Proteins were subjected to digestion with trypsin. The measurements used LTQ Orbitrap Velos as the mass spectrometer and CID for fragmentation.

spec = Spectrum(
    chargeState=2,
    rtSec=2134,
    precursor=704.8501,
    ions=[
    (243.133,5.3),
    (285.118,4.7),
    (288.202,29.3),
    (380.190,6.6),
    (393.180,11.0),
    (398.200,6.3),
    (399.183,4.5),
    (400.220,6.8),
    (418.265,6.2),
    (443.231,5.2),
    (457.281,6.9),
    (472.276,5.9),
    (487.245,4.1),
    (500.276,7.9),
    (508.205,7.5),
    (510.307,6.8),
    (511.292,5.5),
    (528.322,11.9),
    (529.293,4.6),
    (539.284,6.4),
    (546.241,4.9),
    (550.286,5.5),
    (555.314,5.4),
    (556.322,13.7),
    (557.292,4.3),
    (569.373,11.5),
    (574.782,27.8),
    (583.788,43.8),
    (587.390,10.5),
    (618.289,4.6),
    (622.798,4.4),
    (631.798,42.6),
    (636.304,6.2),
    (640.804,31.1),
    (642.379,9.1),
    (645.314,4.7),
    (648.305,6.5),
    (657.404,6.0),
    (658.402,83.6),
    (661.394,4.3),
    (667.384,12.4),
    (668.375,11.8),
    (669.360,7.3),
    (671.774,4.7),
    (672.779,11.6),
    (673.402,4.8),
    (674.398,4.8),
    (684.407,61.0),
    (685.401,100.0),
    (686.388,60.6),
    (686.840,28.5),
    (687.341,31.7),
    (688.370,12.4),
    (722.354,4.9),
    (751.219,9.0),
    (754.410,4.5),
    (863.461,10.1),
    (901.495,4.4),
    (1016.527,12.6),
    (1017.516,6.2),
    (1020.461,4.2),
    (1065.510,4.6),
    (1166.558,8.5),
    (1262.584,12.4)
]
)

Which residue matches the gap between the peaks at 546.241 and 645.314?
The spacing comes out at 99.073. That corresponds to valine (V), residue mass 99.068.

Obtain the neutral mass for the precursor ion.
A neutral mass of 1407.686 Da follows from (m/z − 1.00728) × 2.

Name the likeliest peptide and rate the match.
IETSDVKKDMDK - 99%

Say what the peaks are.
243.133 [b2]; 393.180 [y3]; 508.205 [y4]; 546.241 [b5]; 574.782 [y10-H2O^2]; 583.788 [y10^2]; 618.289 [y5-H2O]; 622.798 [b11-H2O^2]; 631.798 [b11^2]; 636.304 [y5]; 645.314 [b6]; 648.305 [y11^2]; 863.461 [y7]; 901.495 [b8]; 1016.527 [b9]; 1065.510 [y9]; 1166.558 [y10]; 1262.584 [b11]